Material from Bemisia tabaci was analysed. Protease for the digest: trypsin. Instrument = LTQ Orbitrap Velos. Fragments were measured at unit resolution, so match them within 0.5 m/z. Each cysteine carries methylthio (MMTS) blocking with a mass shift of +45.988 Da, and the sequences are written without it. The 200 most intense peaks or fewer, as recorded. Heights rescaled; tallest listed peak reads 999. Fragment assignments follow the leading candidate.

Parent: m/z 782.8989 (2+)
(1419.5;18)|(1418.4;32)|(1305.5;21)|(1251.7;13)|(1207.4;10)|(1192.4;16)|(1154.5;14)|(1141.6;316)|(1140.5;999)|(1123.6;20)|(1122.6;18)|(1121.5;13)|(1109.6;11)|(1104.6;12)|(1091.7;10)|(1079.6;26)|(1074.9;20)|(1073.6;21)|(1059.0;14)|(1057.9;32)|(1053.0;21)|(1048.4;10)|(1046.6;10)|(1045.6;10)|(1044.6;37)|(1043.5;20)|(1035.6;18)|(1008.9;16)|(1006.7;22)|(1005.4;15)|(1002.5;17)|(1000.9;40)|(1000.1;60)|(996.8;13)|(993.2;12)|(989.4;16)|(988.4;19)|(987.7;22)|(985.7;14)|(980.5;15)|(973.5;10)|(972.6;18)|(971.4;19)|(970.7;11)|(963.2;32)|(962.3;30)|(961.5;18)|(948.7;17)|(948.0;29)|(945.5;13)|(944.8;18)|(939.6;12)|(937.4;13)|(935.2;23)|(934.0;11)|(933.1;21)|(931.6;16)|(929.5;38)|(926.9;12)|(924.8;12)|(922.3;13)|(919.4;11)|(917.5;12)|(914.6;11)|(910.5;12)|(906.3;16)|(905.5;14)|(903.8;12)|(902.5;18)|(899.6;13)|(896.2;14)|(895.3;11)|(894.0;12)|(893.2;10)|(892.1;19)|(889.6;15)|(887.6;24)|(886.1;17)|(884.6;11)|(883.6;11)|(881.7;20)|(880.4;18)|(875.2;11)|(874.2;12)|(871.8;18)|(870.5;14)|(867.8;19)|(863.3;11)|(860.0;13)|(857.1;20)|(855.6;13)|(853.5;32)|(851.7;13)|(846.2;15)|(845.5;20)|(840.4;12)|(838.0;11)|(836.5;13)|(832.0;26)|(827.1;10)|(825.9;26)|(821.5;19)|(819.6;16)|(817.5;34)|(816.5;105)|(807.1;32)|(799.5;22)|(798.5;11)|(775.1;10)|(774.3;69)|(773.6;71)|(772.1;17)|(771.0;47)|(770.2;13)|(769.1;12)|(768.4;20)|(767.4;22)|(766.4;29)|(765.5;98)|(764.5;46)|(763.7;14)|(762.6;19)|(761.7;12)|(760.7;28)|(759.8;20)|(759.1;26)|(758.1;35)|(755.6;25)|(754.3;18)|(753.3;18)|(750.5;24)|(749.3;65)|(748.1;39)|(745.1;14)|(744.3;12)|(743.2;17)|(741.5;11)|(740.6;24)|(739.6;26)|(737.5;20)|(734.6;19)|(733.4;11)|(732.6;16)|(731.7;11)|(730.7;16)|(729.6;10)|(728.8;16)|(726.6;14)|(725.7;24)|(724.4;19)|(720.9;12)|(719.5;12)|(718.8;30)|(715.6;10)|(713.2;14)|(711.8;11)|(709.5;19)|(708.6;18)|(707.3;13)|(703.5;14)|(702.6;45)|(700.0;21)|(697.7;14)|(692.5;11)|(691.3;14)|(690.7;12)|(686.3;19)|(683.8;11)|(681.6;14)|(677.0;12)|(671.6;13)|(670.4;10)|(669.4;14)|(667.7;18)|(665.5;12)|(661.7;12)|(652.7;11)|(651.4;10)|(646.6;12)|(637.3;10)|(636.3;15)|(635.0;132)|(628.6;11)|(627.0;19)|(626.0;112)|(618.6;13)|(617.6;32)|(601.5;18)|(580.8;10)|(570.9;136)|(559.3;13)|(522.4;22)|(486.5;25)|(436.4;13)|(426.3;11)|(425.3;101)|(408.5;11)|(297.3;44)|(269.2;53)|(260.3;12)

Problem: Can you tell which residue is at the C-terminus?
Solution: Lysine, K.

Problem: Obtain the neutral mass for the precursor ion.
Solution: 1563.783 Da, where the mass equals 2 times (m/z − 1.00728).

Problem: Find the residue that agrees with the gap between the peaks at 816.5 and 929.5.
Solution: The spacing comes out at 113.0. That corresponds to leucine or isoleucine (L/I), residue mass 113.1.

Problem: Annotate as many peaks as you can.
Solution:
ion	m/z
y(4)+	486.5
y(7)+ +NTD	816.5
y(8)+ +I	929.5
y(10)+ +PN	1140.5
y(10)++	570.9
y(11)++ +Q	635.0
b(2)+ +CF	297.3
b(3)+ +Q	425.3
b(6)+ +PNI	749.3
b(11)+	1305.5
y(7)-NH3+	799.5
y(11)-H2O++	626.0
a(2)+	269.2
b(3)+ isotope	426.3
b(6)+ isotope	750.5
y(7)+ isotope	817.5
y(10)+ isotope	1141.6

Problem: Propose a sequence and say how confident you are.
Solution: CFQPNINTDLLLK
Match probability: 0.99
Competing matches: nothing close

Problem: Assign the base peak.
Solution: The peak at m/z 1140.5 belongs to y(10)+, i.e. the last 10 residues (PNINTDLLLK), charge 1+.

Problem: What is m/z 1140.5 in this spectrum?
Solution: The ion y(10)+ gives the peak at m/z 1140.5; it corresponds to the last 10 residues (PNINTDLLLK), charge 1+.